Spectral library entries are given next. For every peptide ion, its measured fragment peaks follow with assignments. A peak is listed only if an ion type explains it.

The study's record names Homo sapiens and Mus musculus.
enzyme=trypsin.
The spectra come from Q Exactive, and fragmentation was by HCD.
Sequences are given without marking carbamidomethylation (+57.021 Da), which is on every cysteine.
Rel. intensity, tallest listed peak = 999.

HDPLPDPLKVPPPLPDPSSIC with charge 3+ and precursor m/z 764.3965
179.049	999	y(1)
253.093	622	b(2)
292.132	223	y(2)
379.165	170	y(3)
405.252	167	int. PPPL
463.231	245	b(4)
466.196	122	y(4)
556.815	119	b(10)++
563.251	203	y(5)
617.332	296	int. PPPLPD
675.309	341	b(6)
758.929	475	b(14)++
759.431	498	b(14)++ isotope
775.333	131	y(7)
864.968	262	b(16)++
885.449	156	b(8)
991.528	152	b(19)-H2O++
1094.604	176	b(10)-H2O
1112.618	149	b(10)
1113.621	179	b(10) isotope
1179.589	138	y(11)
1516.871	113	b(14)
Confidence in the match: secure